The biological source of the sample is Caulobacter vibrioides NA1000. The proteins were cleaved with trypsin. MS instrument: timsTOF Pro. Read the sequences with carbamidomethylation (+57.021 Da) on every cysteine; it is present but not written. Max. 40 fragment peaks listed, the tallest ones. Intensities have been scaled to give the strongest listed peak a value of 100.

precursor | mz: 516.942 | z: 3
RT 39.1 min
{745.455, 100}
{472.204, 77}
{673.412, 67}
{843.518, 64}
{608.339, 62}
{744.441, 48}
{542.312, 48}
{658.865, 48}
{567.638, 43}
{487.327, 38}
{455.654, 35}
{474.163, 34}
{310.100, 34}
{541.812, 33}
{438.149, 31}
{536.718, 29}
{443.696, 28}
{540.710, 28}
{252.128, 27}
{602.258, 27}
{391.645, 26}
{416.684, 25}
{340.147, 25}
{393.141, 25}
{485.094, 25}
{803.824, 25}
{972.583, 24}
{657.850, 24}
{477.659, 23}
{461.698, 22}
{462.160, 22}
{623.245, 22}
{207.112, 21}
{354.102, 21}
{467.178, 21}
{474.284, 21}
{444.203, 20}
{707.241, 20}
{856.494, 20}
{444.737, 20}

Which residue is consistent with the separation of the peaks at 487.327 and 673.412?
gap=186.085; residue=tryptophan (W); residue mass=186.079

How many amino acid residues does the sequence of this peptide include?
Number of residues: 13.

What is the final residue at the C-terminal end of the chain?
That is arginine (R).

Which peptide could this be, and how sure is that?
* SFVDQEVAWALKR: 0.99

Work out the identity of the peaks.
a2 = 207.11 | y4 = 487.33 | y9-H2O(2+) = 541.81 | y9-NH3(2+) = 542.31 | y10(2+) = 608.34 | y11(2+) = 657.85 | y5 = 673.41 | y6 = 744.44 | y7 = 843.52

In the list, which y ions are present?
y4, y5, y6, y7, y10 and y11.

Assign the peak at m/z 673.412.
The ion at m/z 673.412 is y5, corresponding to the last 5 residues (WALKR), charge 1+.

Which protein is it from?
phosphoenolpyruvate--protein phosphotransferase (ptsP, A0A0H3C823), residues 583 to 595.